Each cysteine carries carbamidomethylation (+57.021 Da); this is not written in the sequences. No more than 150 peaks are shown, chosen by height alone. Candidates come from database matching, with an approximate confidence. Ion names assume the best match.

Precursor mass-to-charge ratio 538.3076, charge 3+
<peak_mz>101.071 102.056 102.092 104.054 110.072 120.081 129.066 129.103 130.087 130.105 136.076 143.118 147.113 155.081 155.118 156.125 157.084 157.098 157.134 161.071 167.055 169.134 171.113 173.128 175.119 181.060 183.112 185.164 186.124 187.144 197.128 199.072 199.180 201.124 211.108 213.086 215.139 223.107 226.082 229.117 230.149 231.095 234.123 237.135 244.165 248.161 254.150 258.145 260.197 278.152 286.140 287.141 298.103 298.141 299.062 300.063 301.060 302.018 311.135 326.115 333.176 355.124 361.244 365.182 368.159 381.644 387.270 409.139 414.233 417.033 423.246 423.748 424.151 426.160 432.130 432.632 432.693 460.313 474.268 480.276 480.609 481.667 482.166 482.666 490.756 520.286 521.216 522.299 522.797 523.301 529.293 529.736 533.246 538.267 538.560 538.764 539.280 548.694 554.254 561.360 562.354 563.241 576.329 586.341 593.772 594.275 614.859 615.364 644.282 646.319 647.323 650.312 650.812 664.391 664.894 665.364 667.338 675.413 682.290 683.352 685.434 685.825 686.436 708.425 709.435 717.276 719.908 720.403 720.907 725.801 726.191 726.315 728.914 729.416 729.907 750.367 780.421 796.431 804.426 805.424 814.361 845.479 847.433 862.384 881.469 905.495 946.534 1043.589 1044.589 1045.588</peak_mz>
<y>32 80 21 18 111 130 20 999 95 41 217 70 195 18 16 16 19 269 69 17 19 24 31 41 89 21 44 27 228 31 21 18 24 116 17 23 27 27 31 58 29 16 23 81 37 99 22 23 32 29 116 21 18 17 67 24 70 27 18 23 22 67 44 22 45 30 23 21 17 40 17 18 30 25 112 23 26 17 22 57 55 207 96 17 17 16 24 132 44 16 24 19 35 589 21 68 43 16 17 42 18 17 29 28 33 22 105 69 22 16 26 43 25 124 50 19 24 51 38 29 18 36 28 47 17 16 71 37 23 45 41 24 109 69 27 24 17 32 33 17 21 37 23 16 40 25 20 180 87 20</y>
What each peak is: 147.113: y1 | 248.161: y2 | 361.244: y3 | 460.313: y4 | 561.360: y5 | 708.425: y6 | 845.479: y7 | 423.246: y7++ | 946.534: y8 | 1043.589: y9 | 522.299: y9++ | 586.341: y10++ | 614.859: y11++ | 664.391: y12++ | 728.914: y13++ | 157.098: b2 | 286.140: b3 | 905.495: b9 | 130.087: y1-NH3 | 230.149: y2-H2O | 719.908: y13-H2O++ | 129.103: a2 | 258.145: a3 | 173.128: int TV-CO | 183.112: int TV-H2O | 186.124: int GK | 187.144: int LT-CO | 197.128: int LT-H2O | 201.124: int TV | 211.108: int VE-H2O | 215.139: int LT | 229.117: int VE | 414.233: int EVGK | 683.352: int PTHFTV | 102.056: imm E | 110.072: imm H | 120.081: imm F | 130.105: a2 iso1 | 287.141: b3 iso1 | 423.748: y7++ iso1 | 522.797: y9++ iso1 | 523.301: y9++ iso2 | 615.364: y11++ iso1 | 664.894: y12++ iso1 | 709.435: y6 iso1 | 720.403: y13-H2O++ iso1 | 720.907: y13-H2O++ iso2 | 729.416: y13++ iso1 | 1044.589: y9 iso1 | 1045.588: y9 iso2
Proposed peptides:
* GVEVGKPTHFTVLTK (99%)
Cleavages seen: 13 of 14; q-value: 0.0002; Protein match: Filamin-C (FLNC, Q14315); Precursor neutral mass: 1611.901 Da

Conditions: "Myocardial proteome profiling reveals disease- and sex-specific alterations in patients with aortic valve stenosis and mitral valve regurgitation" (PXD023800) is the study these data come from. organism=Homo sapiens. Sample details: run type: pooled QC; method: Q Exactive HF-X, label-free data-dependent acquisition, unfractionated. The protease here was trypsin. Fragmentation method: HCD.